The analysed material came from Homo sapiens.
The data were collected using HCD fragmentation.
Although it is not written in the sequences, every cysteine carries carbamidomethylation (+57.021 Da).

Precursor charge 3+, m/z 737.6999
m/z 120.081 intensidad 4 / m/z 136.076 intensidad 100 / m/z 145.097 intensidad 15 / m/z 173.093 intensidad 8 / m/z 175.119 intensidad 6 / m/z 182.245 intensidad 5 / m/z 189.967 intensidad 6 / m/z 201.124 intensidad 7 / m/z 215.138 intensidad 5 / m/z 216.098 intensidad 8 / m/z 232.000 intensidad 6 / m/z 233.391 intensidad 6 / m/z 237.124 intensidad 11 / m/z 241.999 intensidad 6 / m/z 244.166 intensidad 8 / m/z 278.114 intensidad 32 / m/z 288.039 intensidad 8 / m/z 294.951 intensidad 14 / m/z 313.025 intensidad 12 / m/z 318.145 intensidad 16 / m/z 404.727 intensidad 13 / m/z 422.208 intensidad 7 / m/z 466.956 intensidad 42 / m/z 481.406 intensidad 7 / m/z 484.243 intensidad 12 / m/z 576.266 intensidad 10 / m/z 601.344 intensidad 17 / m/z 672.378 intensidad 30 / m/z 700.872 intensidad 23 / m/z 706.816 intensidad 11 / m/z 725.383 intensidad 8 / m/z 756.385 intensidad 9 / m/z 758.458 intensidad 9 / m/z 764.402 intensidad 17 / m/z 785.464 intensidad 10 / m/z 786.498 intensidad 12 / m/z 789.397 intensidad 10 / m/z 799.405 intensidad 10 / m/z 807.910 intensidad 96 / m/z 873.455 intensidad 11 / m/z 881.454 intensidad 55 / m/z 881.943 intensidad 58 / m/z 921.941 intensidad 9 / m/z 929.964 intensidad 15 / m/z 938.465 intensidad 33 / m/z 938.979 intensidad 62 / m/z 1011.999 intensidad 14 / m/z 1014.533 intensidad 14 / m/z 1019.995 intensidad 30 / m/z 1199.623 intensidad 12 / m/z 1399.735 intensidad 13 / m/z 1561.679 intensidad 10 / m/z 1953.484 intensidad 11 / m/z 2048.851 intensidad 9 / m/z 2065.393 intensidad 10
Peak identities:
- y2 +PK, 244.166
- y5 +NSR, 601.344
- y6 +A, 672.378
- y7 +L, 785.464
- y9 +ND, 1014.533
- y11 +NA, 1199.623
- y13 +SL, 1399.735
- y14++ +Q, 764.402
- y15++ +S, 807.910
- y16++ +F, 881.454
- y17++ +N, 938.465
- y18++ +Y, 1019.995
- b2 +AT, 173.093
- y15-NH3++, 799.405
- y17-NH3++, 929.964
- b3-H2O, 318.145
- a2, 145.097
- int. SL, 201.124
- int. SQ, 216.098
- int. YN, 278.114
- imm F, 120.081
- imm Y, 136.076
Peptide: ATYNFSQSLNANDLANSRPK [99%]
PTMs: none; Theoretical neutral mass: 2210.0716 Da; Explained intensity: 55%; Cleavages seen: 12 of 19; Measured neutral mass: 2210.078 Da